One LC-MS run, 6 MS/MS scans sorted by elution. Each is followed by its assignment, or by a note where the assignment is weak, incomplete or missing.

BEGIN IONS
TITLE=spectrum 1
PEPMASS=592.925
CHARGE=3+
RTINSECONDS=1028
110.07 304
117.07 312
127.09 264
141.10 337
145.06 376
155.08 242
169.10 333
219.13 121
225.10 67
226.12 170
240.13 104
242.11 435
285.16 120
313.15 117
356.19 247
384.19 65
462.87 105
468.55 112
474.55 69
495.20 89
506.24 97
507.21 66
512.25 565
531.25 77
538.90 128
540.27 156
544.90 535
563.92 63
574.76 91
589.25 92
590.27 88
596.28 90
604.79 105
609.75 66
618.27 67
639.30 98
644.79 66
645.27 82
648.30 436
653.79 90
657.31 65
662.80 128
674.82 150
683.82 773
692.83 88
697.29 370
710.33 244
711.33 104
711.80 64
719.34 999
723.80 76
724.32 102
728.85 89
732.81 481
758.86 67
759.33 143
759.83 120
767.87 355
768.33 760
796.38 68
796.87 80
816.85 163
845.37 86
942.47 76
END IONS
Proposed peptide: SGPAASEHS(ph)HRSHHSL
Probability correct: 55%
Also possible: SGPAASEHSHRS(ph)HHSL (40%)
Organism: Homo sapiens
Fragment assignments for the leading candidate: 110.07 = Imm-H, 117.07 = a2, 127.09 = internal GP-CO, 141.10 = internal PA-CO, 145.06 = b2, 155.08 = internal GP, 169.10 = internal PA, 219.13 = y2, 225.10 = internal SH, 226.12 = internal GPA, 240.13 = internal PAA, 242.11 = b3, 285.16 = a4, 313.15 = b4, 356.19 = y3, 384.19 = b5, 540.27 = y9-H3PO4++, 544.90 = y14+++, 563.92 = y15+++, 589.25 = y9++, 604.79 = y10-H3PO4++, 648.30 = y11-H3PO4++, 683.82 = y12-H3PO4++, 697.29 = y11++, 719.34 = y13-H3PO4++, 723.80 = y12-H2O++, 732.81 = y12++, 767.87 = y14-H3PO4++, 768.33 = y13++, 796.38 = y15-H3PO4++, 816.85 = y14++, 845.37 = y15++, 942.47 = y8-H3PO4

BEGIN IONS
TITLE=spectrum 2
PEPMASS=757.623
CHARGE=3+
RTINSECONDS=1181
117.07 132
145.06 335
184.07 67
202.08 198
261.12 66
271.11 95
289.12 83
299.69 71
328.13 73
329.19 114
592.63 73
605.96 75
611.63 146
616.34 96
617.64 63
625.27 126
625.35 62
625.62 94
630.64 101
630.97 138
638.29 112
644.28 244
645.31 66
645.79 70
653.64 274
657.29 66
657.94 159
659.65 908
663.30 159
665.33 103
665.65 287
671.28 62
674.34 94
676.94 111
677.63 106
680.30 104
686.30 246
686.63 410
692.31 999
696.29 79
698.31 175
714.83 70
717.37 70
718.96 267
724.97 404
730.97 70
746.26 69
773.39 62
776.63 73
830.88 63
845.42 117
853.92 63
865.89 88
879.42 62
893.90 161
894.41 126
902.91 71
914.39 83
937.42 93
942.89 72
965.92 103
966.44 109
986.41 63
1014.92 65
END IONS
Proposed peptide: SGGSGS(ph)ESDHTTRS(ph)S(ph)LRGPR
Probability correct: 15%
Also possible: SGGSGS(ph)ESDHT(ph)TRSS(ph)LRGPR (10%); SGGSGSES(ph)DHTTRS(ph)S(ph)LRGPR (10%); SGGSGS(ph)ESDHTT(ph)RSS(ph)LRGPR (5%)
Fragment assignments for the leading candidate: 117.07 = a2, 145.06 = b2, 184.07 = b3-H2O, 202.08 = b3, 261.12 = a4, 271.11 = b4-H2O, 289.12 = b4, 299.69 = y5++, 328.13 = b5-H2O, 329.19 = y3, 645.79 = y10++, 665.33 = y11-H3PO4++, 724.97 = precursor-H3PO4+++, 746.26 = b9-H3PO4, 830.88 = y14-H3PO4++, 914.39 = y15-H3PO4++, 942.89 = y16-H3PO4++, 986.41 = y17-H3PO4++, 1014.92 = y18-H3PO4++

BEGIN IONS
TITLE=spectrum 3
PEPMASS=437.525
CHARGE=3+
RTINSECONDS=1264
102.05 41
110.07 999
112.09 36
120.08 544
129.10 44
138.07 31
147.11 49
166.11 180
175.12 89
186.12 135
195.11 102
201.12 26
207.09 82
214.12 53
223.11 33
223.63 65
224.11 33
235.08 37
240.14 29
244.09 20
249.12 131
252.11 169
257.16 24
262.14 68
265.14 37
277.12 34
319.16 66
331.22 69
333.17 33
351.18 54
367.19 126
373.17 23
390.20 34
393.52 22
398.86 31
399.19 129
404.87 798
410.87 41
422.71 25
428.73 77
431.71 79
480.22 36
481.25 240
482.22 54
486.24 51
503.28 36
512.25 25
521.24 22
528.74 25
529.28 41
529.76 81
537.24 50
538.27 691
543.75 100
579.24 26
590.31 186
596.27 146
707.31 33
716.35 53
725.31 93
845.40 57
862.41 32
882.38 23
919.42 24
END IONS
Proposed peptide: HNVEGFT(ph)DRR
Probability correct: 99%
Elemental formula: C51H80N19O20P | Backbone bonds with an ion: 7 of 9 | Organism: Homo sapiens
Fragment assignments: 102.05 = Imm-E, 110.07 = Imm-H, 112.09 = Imm-R-NH3, 120.08 = Imm-F, 166.11 = y2++, 175.12 = y1, 186.12 = internal NV-CO, 214.12 = internal NV, 223.63 = y3++, 224.11 = a2, 235.08 = b2-NH3, 252.11 = b2, 265.14 = y4-H3PO4++, 331.22 = y2, 333.17 = b3-H2O, 351.18 = b3, 367.19 = y6-H3PO4++, 404.87 = precursor-H3PO4+++, 431.71 = y7-H3PO4++, 480.22 = b4, 481.25 = y8-H3PO4++, 537.24 = b5, 538.27 = y9-H3PO4++, 862.41 = y7-H3PO4, 882.38 = b8-H3PO4

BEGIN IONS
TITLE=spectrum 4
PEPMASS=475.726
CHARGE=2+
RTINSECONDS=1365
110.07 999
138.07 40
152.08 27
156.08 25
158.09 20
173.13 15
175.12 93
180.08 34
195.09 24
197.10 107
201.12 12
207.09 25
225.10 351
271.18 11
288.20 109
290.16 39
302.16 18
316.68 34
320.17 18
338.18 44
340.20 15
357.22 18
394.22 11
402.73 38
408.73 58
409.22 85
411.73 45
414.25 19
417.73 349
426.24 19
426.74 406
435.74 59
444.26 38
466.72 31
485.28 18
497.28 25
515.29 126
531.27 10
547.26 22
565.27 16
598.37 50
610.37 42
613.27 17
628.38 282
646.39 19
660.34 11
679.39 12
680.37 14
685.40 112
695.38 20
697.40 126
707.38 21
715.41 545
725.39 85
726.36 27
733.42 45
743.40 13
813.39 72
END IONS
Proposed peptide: HSLASS(ph)LR
Probability correct: 75%
Also possible: HSLAS(ph)SLR (20%)
Organism: Homo sapiens
Fragment assignments for the leading candidate: 110.07 = Imm-H, 158.09 = y1-NH3, 173.13 = internal SL-CO, 175.12 = y1, 197.10 = a2, 201.12 = internal SL, 207.09 = b2-H2O, 225.10 = b2, 271.18 = y2-NH3, 288.20 = y2, 320.17 = b3-H2O, 338.18 = b3, 357.22 = y3-H3PO4, 409.22 = b4, 426.74 = precursor-H3PO4++, 444.26 = y4-H3PO4, 466.72 = precursor-H2O++, 515.29 = y5-H3PO4, 565.27 = b6-H3PO4, 613.27 = y5, 628.38 = y6-H3PO4, 715.41 = y7-H3PO4, 813.39 = y7

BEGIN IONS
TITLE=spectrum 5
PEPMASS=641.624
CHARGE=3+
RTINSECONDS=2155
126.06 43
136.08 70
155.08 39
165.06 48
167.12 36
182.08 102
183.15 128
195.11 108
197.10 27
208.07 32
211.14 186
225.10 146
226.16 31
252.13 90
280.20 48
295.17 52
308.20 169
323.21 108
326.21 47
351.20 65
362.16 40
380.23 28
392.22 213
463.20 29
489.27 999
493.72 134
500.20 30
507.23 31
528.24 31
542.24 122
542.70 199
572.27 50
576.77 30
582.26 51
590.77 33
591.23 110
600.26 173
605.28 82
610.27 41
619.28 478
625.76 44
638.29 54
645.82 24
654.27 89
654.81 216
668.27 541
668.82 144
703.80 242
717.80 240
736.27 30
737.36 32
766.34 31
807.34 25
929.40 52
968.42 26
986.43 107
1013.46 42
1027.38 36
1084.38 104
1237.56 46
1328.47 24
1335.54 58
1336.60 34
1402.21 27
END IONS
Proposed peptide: SHHTHPS(ph)YGPPGVPPLY
Probability correct: 99%
Elemental formula: C86H120N23O26P | Backbone bonds with an ion: 12 of 16 | Organism: Homo sapiens
Fragment assignments: 136.08 = Imm-Y, 155.08 = internal GP, 167.12 = internal PP-CO, 182.08 = y1, 183.15 = internal PL-CO, 195.11 = internal PP, 197.10 = a2, 211.14 = internal PL, 225.10 = b2, 252.13 = internal GPP, 295.17 = y2, 308.20 = internal PPL, 351.20 = internal PPGV, 362.16 = b3, 392.22 = y3, 463.20 = b4, 489.27 = y4, 493.72 = b9-H3PO4++, 542.24 = b10-H3PO4++, 542.70 = b9++, 572.27 = a5, 582.26 = b5-H2O, 590.77 = b11-H3PO4++, 591.23 = b10++, 600.26 = b5, 619.28 = b12-H3PO4++, 668.27 = b12++, 668.82 = b13-H3PO4++, 717.80 = b13++, 766.34 = b14++, 929.40 = b8-H3PO4, 986.43 = b9-H3PO4, 1027.38 = b8, 1237.56 = b12-H3PO4, 1335.54 = b12

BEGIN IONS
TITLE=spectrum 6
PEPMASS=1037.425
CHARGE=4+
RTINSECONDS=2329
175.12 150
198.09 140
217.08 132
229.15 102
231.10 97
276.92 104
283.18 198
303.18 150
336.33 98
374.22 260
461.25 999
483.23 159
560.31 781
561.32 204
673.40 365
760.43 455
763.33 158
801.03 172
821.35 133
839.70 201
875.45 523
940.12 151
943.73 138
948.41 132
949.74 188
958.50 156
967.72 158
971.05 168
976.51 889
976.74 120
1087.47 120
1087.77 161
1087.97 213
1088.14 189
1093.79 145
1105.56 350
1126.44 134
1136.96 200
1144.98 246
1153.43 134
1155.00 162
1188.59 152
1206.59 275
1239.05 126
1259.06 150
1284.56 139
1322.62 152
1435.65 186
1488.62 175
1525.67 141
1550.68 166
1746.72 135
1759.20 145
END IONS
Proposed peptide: T(ph)GGIGDS(ph)RPPS(ph)FHPHAGGGSQENLDNDTETDSLVSAQR
Probability correct: 30%
Also possible: T(ph)GGIGDSRPPS(ph)FHPHAGGGS(ph)QENLDNDTETDSLVSAQR (25%); T(ph)GGIGDS(ph)RPPSFHPHAGGGS(ph)QENLDNDTETDSLVSAQR (25%)
Organism: Homo sapiens
Fragment assignments for the leading candidate: 175.12 = y1, 198.09 = b3-H3PO4, 217.08 = internal DT, 231.10 = internal TE, 303.18 = y2, 374.22 = y3, 461.25 = y4, 483.23 = b6-H3PO4, 560.31 = y5, 673.40 = y6, 760.43 = y7, 875.45 = y8, 958.50 = y9-H2O, 976.51 = y9, 1105.56 = y10, 1188.59 = y11-H2O, 1206.59 = y11, 1284.56 = y35+++, 1435.65 = y13, 1550.68 = y14

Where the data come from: Taxonomy: Homo sapiens. Sample conditions: strain: HEK293T; material: cells, anti-FLAG immunoprecipitate (DVL3 gel band); genotype: FLAG-DVL3 overexpression; treatment: NEK2 co-expression; extract: TiO2 phosphopeptide enrichment. Digestion protease: trypsin. Acquired on LTQ Orbitrap Elite with HCD.